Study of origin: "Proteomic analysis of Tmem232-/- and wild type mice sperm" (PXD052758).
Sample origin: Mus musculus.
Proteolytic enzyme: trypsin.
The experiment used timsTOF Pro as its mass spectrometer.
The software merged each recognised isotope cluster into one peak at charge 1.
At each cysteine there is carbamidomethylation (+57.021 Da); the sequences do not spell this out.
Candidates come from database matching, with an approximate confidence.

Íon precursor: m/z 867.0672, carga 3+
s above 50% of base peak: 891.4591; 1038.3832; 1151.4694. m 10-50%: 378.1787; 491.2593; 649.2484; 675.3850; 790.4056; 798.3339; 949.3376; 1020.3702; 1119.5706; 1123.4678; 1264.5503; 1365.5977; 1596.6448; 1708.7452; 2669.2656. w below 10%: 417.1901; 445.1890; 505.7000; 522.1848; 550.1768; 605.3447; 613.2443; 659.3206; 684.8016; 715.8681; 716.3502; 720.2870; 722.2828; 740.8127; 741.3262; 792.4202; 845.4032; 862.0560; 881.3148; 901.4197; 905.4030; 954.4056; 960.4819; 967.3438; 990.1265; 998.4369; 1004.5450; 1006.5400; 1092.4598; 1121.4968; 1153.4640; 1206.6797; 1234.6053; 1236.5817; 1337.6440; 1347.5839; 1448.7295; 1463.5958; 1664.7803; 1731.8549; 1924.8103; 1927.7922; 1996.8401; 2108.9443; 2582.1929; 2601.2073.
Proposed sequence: N(+0.98)HCHVACSALITDDLTDAILCAK
Certainty: near certain
Chemical formula: C107H175N31O38S3; Monoisotopic mass: 2598.1876 Da; Intensity explained: 80%; Bonds covered: 16 of 22; Protein match: Lysozyme-like protein 1 (Lyzl1, Q9CPX3); Protein's organism: Mus musculus; Precursor neutral mass: 2598.180 Da; Stretches of unproven order: N1-H4, C7-S8, C21-K23
Fragment matches: 1151.4694 is b10, 1038.3832 is b9, 891.4591 is y8, 1264.5503 is b11, 1020.3702 is b9-H2O, 491.2593 is y4, 949.3376 is b8-H2O, 1708.7452 is b15, 1365.5977 is b12, 649.2484 is b5, 798.3339 is b14^2, 1119.5706 is y10, 1123.4678 is a10, 378.1787 is y3, 675.3850 is y6, 790.4056 is y7, 967.3438 is b8, 720.2870 is b6, 998.4369 is b18^2, 1004.5450 is y9, 1234.6053 is y11, 550.1768 is b4, 1463.5958 is b13-NH3, 905.4030 is b16^2, 1924.8103 is b17, 2108.9443 is b19, 522.1848 is a4, 1448.7295 is y13, 445.1890 is int(ITDD), 716.3502 is y13-NH3^2, 954.4056 is b17-NH3^2, 1347.5839 is b12-H2O, 740.8127 is b13^2, 659.3206 is y12-H2O^2, 715.8681 is y13-H2O^2